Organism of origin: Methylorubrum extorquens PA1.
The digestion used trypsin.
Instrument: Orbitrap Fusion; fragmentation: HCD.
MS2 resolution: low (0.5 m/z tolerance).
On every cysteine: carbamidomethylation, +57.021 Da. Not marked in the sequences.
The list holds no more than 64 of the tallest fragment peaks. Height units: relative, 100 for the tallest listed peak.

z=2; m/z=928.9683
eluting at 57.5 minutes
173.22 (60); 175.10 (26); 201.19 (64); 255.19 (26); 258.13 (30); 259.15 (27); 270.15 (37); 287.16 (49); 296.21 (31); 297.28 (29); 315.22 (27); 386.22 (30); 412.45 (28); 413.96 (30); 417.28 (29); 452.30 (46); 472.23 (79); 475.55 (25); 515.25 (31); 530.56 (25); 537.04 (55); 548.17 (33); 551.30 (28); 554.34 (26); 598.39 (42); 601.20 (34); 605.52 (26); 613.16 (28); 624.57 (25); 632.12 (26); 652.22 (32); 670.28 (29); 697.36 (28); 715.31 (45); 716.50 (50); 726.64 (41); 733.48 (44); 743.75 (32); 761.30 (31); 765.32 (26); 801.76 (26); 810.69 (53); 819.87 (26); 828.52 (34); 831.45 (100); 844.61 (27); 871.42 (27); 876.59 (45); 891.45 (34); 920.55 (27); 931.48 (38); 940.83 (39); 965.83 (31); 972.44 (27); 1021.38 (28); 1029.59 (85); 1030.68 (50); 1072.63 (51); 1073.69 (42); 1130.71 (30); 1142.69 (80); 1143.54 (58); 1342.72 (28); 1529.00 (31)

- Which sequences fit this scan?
  AEQGETVLVVDDEPTVR
Assignment confidence: very strong, 99%
Runners-up: none close

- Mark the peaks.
  831.45 [y7] | 1029.59 [y9] | 1142.69 [y10] | 472.23 [y4] | 201.19 [b2] | 173.22 [a2] | 1143.54 [y10 isotope] | 1030.68 [y9 isotope] | 716.50 [y6] | 715.31 [b7] | 598.39 [b6-H2O] | 828.52 [b8] | 1529.00 [y14] | 515.25 [b5] | 386.22 [b4] | 697.36 [b7-H2O] | 1342.72 [y12] | 175.10 [y1]

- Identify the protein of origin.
  histidine kinase (BK022_09370, A0A1S1P712), residues 979 to 995; the same sequence is also encoded elsewhere (other genes: 1).